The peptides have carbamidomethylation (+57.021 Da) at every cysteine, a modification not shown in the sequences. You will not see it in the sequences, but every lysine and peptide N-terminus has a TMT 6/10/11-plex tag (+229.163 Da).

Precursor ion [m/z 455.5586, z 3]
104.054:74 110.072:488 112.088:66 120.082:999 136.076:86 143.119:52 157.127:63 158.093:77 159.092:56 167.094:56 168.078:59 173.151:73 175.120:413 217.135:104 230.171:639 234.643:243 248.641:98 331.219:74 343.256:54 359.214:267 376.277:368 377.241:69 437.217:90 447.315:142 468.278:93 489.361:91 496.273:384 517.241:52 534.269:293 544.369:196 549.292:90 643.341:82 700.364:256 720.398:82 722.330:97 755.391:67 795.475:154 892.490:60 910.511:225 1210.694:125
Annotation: 104.054 is imm. M; 110.072 is imm. H; 112.088 is imm. R-NH3; 120.082 is imm. F; 158.093 is y1-NH3; 175.120 is y1; 230.171 is cleaved tag; 248.641 is b2^2+; 331.219 is a1; 359.214 is b1; 437.217 is y3; 468.278 is a2; 496.273 is b2; 517.241 is y4-NH3; 534.269 is y4; 643.341 is b3; 700.364 is b4; 722.330 is y6
Possible peptides:
  EHFGMPFDR [0.99]
Formula: C59[13C]4H90N15[15N]O16S
Calculated monoisotopic mass: 1363.6546 Da
Mass error: -0.5 ppm
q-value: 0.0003
Source protein: Succinate dehydrogenase flavoprotein subunit (sdhA, Q0K8F9)
Protein positions: 105-113
Taxon: Cupriavidus necator
Order taken from the database: F7-D8

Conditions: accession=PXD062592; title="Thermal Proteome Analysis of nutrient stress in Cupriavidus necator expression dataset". Sample origin: Cupriavidus necator H16. Sample details: strain: H16; material: cells. Protein cleavage by trypsin. The mass spectrometer was Q Exactive. Fragment peaks have been charge-reduced to 1+ wherever their charge could be determined.